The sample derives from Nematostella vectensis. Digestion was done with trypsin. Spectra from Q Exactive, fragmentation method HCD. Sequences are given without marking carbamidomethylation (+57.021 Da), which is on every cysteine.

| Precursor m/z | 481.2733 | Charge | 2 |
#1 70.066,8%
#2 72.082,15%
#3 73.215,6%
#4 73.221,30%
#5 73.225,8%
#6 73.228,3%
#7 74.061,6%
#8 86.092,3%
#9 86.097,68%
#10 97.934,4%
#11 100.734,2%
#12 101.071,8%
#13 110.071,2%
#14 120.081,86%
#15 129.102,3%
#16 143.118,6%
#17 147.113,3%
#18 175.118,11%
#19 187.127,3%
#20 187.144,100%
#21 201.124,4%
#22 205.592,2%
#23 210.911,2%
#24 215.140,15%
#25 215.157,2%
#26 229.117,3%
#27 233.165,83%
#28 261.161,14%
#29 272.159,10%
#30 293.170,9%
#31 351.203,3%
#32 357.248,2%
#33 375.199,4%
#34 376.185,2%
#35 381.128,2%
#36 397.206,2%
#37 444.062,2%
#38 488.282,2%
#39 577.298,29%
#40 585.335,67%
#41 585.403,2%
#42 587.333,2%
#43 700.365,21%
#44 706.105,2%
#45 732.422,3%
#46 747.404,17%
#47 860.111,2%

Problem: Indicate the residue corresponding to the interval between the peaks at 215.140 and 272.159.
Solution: Between the peaks lies a gap of 57.019, matching glycine (G), for which the residue mass is 57.021.

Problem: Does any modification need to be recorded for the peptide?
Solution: Negative.

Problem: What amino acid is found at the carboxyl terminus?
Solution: Lysine, i.e. K.

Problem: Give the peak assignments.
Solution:
147.11: y1 +K
351.20: y3 +GF
577.30: y5 +PE
747.40: y7 +GL
215.14: b2 +TL
272.16: b3 +G
129.10: y1-18
74.06: a1
187.14: a2
397.21: internal GLPE
70.07: imm(P)
86.10: imm(L/I)
120.08: imm(F)

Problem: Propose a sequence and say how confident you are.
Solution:
* TLGLPEGFK (prob. 90%)

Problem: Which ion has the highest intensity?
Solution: m/z 187.144 is assigned as a2, that is, the first 2 residues (TL), charge 1+, minus CO.

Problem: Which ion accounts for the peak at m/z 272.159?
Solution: What appears at m/z 272.159 is b3, namely the first 3 residues (TLG), charge 1+.

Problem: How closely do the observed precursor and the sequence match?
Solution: A theoretical m/z of 481.2713 puts the error at +4.2 ppm.

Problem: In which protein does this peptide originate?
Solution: Acid phosphatase (NEMVEDRAFT_v1g239170, A7RLP2), residues 35 to 43.